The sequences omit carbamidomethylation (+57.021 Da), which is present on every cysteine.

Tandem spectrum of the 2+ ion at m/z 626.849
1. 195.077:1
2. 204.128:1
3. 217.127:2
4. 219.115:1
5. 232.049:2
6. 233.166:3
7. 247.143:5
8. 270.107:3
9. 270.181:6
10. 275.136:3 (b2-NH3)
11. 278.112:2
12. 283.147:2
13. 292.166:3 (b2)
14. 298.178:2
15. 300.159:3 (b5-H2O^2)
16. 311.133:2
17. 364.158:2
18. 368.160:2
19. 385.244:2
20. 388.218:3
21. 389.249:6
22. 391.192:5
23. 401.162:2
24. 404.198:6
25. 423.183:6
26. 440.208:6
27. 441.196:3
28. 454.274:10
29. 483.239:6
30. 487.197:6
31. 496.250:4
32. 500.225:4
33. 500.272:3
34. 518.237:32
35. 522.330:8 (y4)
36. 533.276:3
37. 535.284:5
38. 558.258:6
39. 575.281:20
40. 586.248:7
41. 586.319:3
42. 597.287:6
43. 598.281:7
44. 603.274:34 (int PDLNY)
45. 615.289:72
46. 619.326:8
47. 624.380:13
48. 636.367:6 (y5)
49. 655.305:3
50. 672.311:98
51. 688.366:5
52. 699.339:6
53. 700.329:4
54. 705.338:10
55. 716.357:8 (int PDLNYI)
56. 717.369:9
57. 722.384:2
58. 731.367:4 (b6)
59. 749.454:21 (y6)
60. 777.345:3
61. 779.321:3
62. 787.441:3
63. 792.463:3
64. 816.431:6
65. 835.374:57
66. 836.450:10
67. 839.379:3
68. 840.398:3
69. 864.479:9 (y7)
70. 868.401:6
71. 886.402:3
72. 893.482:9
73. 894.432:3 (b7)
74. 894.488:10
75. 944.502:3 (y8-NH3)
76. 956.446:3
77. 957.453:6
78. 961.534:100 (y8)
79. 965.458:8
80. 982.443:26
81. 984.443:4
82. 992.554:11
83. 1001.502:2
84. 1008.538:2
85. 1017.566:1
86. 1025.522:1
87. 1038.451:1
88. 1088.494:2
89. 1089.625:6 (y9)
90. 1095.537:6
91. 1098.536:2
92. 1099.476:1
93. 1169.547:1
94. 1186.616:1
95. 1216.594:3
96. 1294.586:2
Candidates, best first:
1) YKPDLNYIVK (0.99)
Chemical formula: C60H93N13O16
Monoisotopic mass: 1251.6863 Da
Protein's organism: Mus musculus
Neutral mass: 1251.683 Da
Termini: one end was not made by the enzyme

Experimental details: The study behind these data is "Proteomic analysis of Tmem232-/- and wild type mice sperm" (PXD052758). The sample derives from Mus musculus. Digestion was done with trypsin. The mass spectrometer used for acquisition was timsTOF Pro. Fragments with a clear isotope pattern were recalculated as singly charged ions.